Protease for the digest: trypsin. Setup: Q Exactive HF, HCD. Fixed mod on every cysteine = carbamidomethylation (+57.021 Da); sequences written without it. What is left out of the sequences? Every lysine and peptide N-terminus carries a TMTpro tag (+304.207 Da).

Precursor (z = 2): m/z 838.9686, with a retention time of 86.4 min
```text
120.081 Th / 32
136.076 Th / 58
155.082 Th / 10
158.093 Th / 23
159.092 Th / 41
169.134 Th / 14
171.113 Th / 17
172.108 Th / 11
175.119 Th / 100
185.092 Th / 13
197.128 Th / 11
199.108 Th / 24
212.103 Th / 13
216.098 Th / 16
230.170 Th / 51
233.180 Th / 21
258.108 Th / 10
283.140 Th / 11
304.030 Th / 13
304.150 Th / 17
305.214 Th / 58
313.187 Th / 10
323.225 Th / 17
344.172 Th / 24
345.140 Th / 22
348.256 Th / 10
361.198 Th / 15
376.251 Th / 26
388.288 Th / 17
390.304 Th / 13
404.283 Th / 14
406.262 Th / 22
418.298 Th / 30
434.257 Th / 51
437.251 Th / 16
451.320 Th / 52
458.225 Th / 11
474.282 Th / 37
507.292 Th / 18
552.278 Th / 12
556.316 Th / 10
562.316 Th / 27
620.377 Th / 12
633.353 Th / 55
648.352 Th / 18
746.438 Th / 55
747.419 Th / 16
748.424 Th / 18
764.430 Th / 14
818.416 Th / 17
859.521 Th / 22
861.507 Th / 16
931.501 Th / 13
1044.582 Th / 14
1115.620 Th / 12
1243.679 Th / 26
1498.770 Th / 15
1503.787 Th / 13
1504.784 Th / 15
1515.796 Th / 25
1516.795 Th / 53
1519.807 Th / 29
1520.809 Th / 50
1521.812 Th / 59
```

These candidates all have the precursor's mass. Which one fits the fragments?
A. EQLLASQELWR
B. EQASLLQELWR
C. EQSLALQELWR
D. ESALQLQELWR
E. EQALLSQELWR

Result: E, EQALLSQELWR.

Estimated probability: 99%
Peak labels:
y1+ 175.119
intact tag 305.214
b4+ 746.438
b3+ 633.353
b1+ 434.257
Imm-W 159.092
y3+ 474.282
b2+ 562.316
y10+ 1243.679
y2-NH3+ 344.172
y1-NH3+ 158.093
b5+ 859.521
int SQE 345.140
a1+ 406.262
y6+ 818.416
y2+ 361.198
y8+ 1044.582
y7+ 931.501
y9+ 1115.620
int LSQE 458.225
int QAL 313.187